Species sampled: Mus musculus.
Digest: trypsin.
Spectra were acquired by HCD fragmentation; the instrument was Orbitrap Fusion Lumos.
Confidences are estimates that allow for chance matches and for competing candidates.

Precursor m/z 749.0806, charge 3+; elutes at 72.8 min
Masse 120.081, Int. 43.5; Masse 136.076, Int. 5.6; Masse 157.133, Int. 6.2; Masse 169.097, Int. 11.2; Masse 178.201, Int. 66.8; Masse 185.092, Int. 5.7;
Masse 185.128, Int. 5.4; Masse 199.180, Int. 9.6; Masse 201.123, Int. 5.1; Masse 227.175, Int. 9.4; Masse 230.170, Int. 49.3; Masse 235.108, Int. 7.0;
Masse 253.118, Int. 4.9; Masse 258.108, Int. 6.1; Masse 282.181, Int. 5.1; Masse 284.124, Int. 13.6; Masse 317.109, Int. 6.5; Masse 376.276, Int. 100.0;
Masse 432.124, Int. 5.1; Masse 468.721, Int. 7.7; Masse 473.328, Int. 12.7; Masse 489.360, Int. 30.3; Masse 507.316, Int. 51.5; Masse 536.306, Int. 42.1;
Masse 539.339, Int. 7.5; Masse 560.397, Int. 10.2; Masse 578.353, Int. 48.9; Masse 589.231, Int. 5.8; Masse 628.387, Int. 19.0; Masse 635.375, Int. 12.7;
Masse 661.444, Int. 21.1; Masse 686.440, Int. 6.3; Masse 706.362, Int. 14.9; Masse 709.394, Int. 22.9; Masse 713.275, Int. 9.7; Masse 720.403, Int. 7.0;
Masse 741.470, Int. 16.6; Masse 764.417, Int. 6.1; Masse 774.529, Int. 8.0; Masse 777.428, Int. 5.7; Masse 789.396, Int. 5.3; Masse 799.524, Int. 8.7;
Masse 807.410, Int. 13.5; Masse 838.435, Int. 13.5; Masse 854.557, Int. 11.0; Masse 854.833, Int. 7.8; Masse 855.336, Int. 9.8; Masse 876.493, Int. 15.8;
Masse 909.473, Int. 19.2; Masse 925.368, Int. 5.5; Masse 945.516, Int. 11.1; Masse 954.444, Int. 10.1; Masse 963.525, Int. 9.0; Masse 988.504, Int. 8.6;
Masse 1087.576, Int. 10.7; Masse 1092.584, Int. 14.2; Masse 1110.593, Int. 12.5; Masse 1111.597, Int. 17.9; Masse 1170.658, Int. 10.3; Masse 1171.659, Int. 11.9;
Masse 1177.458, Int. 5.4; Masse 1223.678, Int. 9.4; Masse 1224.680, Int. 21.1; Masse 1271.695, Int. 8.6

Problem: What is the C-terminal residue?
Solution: K = lysine.

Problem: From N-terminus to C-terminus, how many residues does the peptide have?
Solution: Residue count: 18.

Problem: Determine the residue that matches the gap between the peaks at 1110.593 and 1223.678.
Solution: Here the gap is 113.085, a match for leucine or isoleucine (L/I) with its residue mass of 113.084.

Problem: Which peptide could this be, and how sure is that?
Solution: LLVEHQGVSFLLAEMAMK[+229.1629]
Confidence: 0.99
Other possibilities: none

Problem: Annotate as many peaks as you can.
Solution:
120.081	imm F
157.133	internal LA-CO
185.128	internal LA
199.180	a2
227.175	b2
230.170	tag ion
235.108	internal SF
376.276	y1
507.316	y2
578.353	y3
709.394	y4
720.403	b6
777.428	b7
838.435	y5
876.493	b8
909.473	y6
945.516	b9-H2O
963.525	b9
1092.584	b10-H2O
1110.593	b10
1223.678	b11

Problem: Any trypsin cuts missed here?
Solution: Zero.

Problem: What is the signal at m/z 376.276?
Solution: The peak at m/z 376.276 belongs to y1, i.e. the last residue (K), charge 1+.

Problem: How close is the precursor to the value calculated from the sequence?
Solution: The theoretical value, m/z 749.0811, yields a relative error of -0.6 ppm.